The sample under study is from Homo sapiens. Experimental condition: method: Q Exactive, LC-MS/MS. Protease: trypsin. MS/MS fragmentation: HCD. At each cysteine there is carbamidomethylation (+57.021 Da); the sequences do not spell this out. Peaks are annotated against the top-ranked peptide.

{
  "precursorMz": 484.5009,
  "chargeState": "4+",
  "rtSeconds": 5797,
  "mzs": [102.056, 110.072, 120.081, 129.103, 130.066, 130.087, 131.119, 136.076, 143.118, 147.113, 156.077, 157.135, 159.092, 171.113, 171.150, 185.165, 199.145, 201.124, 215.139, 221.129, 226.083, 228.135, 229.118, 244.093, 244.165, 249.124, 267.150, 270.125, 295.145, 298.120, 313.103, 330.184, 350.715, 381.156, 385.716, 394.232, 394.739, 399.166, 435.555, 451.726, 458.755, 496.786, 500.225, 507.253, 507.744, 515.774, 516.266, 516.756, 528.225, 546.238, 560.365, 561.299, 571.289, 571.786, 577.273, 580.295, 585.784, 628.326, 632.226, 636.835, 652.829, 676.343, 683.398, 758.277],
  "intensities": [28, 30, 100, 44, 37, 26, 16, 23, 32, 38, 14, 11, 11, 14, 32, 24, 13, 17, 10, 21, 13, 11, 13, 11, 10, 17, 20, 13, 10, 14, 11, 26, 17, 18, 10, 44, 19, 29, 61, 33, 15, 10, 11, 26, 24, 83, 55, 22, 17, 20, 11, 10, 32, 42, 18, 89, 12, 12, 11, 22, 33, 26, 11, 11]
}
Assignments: 102.056 is a1; 120.081 is imm. F; 129.103 is y1-H2O; 130.087 is y1-NH3; 147.113 is y1; 159.092 is imm. W; 221.129 is internal-TF-CO; 226.083 is internal-EN-H2O; 244.093 is internal-EN; 249.124 is internal-TF; 298.120 is b2-H2O; 350.715 is y6++; 385.716 is y7-NH3++; 394.232 is y7++; 399.166 is b3-H2O; 458.755 is y8++; 515.774 is y9++; 546.238 is b4-H2O; 571.289 is y10-H2O++; 571.786 is y10-NH3++; 580.295 is y10++; 628.326 is y11-NH3++; 636.835 is y11++; 683.398 is y6-NH3
First choice: EWTFVIENESPSGRRK
Match probability: 90%
Elemental formula: C85H131N25O27
Monoisotopic mass: 1933.9646 Da
Precursor mass error: +5.1 ppm
Precursor neutral mass: 1933.974 Da
Order not fixed by the main ion series: E1-V5, P11-R15